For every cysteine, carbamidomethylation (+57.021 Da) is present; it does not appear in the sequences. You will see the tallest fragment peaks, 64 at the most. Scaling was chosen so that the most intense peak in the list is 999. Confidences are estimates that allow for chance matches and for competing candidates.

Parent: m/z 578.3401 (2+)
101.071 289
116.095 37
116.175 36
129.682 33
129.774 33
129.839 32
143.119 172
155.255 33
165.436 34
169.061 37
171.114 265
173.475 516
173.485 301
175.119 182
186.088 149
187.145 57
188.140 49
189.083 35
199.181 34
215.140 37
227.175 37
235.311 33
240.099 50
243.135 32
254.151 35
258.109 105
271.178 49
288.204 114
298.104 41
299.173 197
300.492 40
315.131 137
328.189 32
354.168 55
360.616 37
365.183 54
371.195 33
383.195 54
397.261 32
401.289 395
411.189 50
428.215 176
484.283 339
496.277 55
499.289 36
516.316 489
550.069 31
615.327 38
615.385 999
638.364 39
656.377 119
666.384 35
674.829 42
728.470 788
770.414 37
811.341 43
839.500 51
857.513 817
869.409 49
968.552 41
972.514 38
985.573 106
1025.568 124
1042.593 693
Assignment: LGQEIVDILR
Confidence: 99%
Modified residues: none
Monoisotopic mass: 1154.6659 Da
Error: -0.2 ppm
Cleavages seen: 9 of 9
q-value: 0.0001
Protein match: HDIG domain protein (DVU_1882, Q72AV8)
Location: 559-568
Organism: Nitratidesulfovibrio vulgaris
Neutral mass: 1154.666 Da
Stretches of unproven order: none
Matched peaks:
101.071,immonium Q
143.119,a2
171.114,b2
175.119,y1
186.088,internal-GQ
199.181,internal-IL-28
215.140,internal-EI-28
227.175,internal-IL
240.099,internal-QE-18
243.135,internal-EI
258.109,internal-QE
271.178,a3
288.204,y2
299.173,b3
315.131,internal-GQE
328.189,internal-IVD
371.195,internal-QEI
401.289,y3
411.189,b4-17
428.215,b4
484.283,y8-18^2
499.289,y4-17
516.316,y4
615.385,y5
728.470,y6
839.500,y7-18
857.513,y7
968.552,y8-17
985.573,y8
1025.568,y9-17
1042.593,y9

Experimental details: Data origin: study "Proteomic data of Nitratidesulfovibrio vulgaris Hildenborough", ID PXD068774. The sample under study is from Nitratidesulfovibrio vulgaris str. Hildenborough. Conditions of this sample: strain: Hildenborough DSM 644; material: whole cell pellet; treatment: no sulfamethoxazole; dose: 0 µM; medium: hydrogen, acetate, sulfate; time: day 31, late stationary phase; extract: tryptic digest of crude extract. The peptides result from digestion with trypsin. The spectra come from Orbitrap Fusion, and fragmentation was by HCD.